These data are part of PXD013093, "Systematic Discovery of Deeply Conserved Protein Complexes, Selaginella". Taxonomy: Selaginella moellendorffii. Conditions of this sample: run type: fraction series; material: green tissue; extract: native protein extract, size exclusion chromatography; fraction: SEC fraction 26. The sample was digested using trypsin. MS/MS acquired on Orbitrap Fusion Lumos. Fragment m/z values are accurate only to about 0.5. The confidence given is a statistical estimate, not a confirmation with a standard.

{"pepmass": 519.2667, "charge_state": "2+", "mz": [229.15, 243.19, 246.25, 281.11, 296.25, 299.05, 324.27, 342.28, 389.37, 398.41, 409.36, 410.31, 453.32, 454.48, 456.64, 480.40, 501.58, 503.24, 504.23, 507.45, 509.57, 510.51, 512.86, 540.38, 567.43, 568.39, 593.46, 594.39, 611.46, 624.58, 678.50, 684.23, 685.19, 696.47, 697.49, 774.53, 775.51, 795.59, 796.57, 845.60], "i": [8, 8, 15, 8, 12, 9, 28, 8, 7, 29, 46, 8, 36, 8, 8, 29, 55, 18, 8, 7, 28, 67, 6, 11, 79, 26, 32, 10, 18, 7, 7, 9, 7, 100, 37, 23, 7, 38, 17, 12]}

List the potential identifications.
ELVESAYAR
Chance of being right: 99%
Competing matches: none found

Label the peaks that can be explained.
- 243.19: b2
- 246.25: y2
- 324.27: b3-H2O
- 342.28: b3
- 389.37: y7-H2O++
- 398.41: y7++
- 409.36: y3
- 410.31: y3 M+1
- 453.32: b4-H2O
- 454.48: b4-H2O M+1
- 480.40: y4
- 510.51: precursor-H2O++
- 540.38: b5-H2O
- 567.43: y5
- 568.39: y5 M+1
- 611.46: b6-H2O
- 678.50: y6-H2O
- 696.47: y6
- 697.49: y6 M+1
- 774.53: b7-H2O
- 795.59: y7
- 796.57: y7 M+1
- 845.60: b8-H2O